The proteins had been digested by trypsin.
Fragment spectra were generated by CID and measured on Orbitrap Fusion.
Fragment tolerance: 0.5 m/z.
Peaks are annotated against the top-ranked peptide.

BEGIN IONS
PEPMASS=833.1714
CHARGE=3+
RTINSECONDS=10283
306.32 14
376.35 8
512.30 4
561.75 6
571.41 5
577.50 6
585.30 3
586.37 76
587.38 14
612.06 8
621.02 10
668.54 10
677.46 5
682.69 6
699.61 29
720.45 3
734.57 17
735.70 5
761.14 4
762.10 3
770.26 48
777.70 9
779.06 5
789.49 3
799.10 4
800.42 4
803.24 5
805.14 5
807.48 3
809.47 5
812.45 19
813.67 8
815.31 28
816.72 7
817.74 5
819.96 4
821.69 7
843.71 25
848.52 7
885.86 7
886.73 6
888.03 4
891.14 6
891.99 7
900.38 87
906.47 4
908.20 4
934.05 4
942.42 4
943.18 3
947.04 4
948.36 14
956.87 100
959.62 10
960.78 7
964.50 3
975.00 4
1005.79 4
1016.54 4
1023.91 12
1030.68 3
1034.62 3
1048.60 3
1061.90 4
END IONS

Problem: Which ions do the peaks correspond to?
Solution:
  376.35 y1 +K(+229.16)
  586.37 y3 +PI
  699.61 y4 +L
  812.45 y5 +L
  959.62 y6 +F
  1030.68 y7 +A
  1016.54 b7
  621.02 b9 2+ +HS
  677.46 b10 2+ +L
  734.57 b11 2+ +N
  770.26 b12 2+ +A
  843.71 b13 2+ +F
  900.38 b14 2+ +L
  956.87 b15 2+ +L
  612.06 b9-H2O 2+
  668.54 b10-H2O 2+
  948.36 y15 2+ or b15-NH3 2+
  587.38 y3 13C
  960.78 y6 13C

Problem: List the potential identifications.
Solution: (+229.16)-LMQITSLHSLNAFLLPIK(+229.16)
Probability correct: 99%

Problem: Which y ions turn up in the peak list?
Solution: y1, y3, y4, y5, y6 and y7.

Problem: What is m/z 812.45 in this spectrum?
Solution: m/z 812.45 is y5: the last 5 residues (LLPIK), charge 1+.